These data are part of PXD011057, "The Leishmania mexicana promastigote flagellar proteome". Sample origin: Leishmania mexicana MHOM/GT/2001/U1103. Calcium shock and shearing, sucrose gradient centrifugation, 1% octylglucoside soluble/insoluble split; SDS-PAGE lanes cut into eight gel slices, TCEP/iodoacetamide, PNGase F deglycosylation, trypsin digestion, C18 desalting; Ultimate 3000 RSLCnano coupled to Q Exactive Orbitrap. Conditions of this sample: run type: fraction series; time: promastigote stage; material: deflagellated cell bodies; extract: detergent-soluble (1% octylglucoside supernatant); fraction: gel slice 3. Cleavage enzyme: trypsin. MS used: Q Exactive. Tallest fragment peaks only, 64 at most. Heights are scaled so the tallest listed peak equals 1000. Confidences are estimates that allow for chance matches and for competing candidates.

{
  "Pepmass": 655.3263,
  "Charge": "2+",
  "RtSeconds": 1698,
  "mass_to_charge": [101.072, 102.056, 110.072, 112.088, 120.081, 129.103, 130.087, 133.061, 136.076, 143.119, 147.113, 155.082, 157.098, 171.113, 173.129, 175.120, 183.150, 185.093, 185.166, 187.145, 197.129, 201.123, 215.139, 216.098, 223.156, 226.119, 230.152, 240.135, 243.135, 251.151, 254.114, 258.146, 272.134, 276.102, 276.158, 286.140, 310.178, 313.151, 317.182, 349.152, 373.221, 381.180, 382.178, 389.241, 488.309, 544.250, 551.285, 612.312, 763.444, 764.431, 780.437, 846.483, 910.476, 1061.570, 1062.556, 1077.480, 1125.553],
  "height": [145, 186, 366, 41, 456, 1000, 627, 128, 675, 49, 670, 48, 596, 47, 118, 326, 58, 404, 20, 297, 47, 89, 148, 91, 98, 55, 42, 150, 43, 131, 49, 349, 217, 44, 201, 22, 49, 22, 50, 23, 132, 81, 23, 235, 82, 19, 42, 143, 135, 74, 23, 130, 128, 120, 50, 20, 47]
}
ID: SPSQM[+15.9949]GAFVLEK, almost certain, 99%
Mods: oxidation on M5
Elemental formula: C57H92N14O19S
Calculated monoisotopic mass: 1308.6384 Da
Mass error: -0.3 ppm
Matched intensity: 61%
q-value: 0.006
Neutral mass: 1308.638 Da
Specificity: one end was not made by the enzyme
Order not fixed by the main ion series: S1-P2, S3-Q4, G6-F8
Annotated peaks:
m/z 147.113: y1
m/z 276.158: y2
m/z 389.241: y3
m/z 488.309: y4
m/z 763.444: y7
m/z 910.476: y8
m/z 1125.553: y10
m/z 185.093: b2
m/z 129.103: y1-18
m/z 130.087: y1-17
m/z 258.146: y2-18
m/z 373.221: y7-18(2+)
m/z 1061.570: y10-64
m/z 254.114: b3-18
m/z 382.178: b4-18
m/z 157.098: a2
m/z 215.139: int. LE-28
m/z 216.098: int. SQ
m/z 243.135: int. LE
m/z 276.102: int. QM[+15.9949]
m/z 313.151: int. PSQ
m/z 101.072: imm. Q
m/z 102.056: imm. E
m/z 120.081: imm. F